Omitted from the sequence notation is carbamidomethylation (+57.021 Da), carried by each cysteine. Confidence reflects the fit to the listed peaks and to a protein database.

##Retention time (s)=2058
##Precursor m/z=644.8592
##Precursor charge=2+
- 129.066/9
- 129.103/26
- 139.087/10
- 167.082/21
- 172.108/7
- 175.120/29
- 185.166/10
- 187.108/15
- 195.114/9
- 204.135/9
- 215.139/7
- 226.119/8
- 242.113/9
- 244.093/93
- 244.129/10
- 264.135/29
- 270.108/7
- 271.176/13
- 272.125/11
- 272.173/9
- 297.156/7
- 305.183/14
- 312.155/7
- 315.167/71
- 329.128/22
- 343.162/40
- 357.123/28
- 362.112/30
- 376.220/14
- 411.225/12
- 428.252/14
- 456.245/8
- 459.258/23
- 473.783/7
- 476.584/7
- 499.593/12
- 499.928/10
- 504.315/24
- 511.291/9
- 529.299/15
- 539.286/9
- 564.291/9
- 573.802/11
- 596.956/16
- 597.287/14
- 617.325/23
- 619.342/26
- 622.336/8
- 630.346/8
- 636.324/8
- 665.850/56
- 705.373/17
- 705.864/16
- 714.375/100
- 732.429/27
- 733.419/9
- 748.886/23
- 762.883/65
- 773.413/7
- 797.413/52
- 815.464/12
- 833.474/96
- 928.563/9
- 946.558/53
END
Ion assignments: 204.14 is y2 +GK; 305.18 is y3 +T; 376.22 is y4 +A; 504.32 is y5 +K; 619.34 is y6 +D; 732.43 is y7 +I; 833.47 is y8 +T; 946.56 is y9 +I; 473.78 is y9²⁺; 129.07 is b2 +AG; 244.09 is b3 +D; 343.16 is b4 +V; 456.25 is b5 +I; 129.10 is y1-H2O; 187.11 is y2-NH3; 815.46 is y8-H2O; 539.29 is b6-H2O; 315.17 is a4; 428.25 is a5; 272.13 is int. GDV
Plausible peptides: {"AGDVITIDKATGK": "99%"}
Modified residues: none | Molecular formula: C55H97N15O20 | Mass error: +0.3 ppm | Residues whose order the peaks leave open: A1-G2, G12-K13

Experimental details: The sample originates from Homo sapiens. The data were collected using HCD fragmentation.